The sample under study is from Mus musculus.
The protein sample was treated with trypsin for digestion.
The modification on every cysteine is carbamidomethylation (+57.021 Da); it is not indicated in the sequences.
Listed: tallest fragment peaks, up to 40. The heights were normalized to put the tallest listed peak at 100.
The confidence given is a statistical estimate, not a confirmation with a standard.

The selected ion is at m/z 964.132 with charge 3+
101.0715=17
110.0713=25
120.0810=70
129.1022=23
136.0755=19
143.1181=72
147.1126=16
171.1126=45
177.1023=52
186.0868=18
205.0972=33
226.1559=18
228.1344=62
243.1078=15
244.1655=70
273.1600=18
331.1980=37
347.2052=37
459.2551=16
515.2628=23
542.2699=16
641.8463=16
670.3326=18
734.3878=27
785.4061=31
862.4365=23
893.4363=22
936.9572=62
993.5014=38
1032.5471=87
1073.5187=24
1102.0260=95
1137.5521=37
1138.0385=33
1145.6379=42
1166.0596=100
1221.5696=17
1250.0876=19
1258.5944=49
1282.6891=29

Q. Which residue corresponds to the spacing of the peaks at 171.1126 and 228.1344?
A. The two peaks differ by 57.0218; this matches glycine (G), residue mass 57.0215.

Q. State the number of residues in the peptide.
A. Length: 28 residues.

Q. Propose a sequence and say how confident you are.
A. GIGFGQGAGCLSTDTGEHLGLQFQQSPK
Confidence: near certain
Competing matches: nothing close

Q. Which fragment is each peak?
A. 147.1126 y1, 244.1655 y2, 331.1980 y3, 459.2551 y4, 734.3878 y6, 862.4365 y7, 1032.5471 y9, 1145.6379 y10, 1282.6891 y11, 641.8463 y11^2, 785.4061 y14^2, 893.4363 y16^2, 936.9572 y17^2, 993.5014 y18^2, 1073.5187 y19^2, 1102.0260 y20^2, 1137.5521 y21^2, 1166.0596 y22^2, 1258.5944 y24^2, 171.1126 b2, 228.1344 b3, 129.1022 y1-H2O, 226.1559 y2-H2O, 1221.5696 y23-NH3^2, 1250.0876 y24-NH3^2, 542.2699 b6-H2O, 670.3326 b8-H2O, 143.1181 a2, 177.1023 internal-GF-CO, 186.0868 internal-GQ, 205.0972 internal-GF, 243.1078 internal-GQG, 101.0715 Imm-Q, 110.0713 Imm-H, 120.0810 Imm-F